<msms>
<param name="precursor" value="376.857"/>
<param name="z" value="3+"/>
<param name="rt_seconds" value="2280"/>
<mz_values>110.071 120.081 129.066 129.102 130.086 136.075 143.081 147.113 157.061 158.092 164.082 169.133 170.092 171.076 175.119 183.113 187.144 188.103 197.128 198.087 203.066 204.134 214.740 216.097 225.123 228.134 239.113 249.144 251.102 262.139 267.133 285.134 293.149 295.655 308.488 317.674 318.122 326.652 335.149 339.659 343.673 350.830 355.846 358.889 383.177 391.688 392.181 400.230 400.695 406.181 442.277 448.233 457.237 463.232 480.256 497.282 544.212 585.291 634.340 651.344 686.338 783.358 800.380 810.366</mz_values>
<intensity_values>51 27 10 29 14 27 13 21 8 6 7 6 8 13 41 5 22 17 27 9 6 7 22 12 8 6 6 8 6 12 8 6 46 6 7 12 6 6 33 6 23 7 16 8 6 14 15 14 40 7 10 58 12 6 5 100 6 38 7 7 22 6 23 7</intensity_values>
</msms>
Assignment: NTINTHIC(+57.02)R (firm)
Calculated monoisotopic mass: 1127.5506 Da
Bonds covered: 7 of 8
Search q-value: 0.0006
Neutral mass: 1127.549 Da
Assignments:
175.12  y1
335.15  y2
448.23  y3
585.29  y4
293.15  y4++
686.34  y5
343.67  y5++
800.38  y6
400.70  y6++
457.24  y7++
216.10  b2
158.09  y1-NH3
318.12  y2-NH3
783.36  y6-NH3
391.69  y6-H2O++
392.18  y6-NH3++
198.09  b2-H2O
188.10  a2
228.13  int(IN)
239.11  int(TH)
110.07  imm H

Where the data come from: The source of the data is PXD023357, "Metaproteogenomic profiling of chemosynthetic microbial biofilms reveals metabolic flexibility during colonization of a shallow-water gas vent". Experimental condition: organism: microbial mat metagenome (Epsilon- and Gammaproteobacteria); material: filamentous microbial biofilm; setting: shallow-water marine gas vent, about 3 m depth; extract: total protein, Laemmli buffer and urea, in-gel trypsin digest; method: label-free nanoLC-MS/MS, C18, Q Exactive HF, data-dependent acquisition. Proteolysis was carried out with trypsin.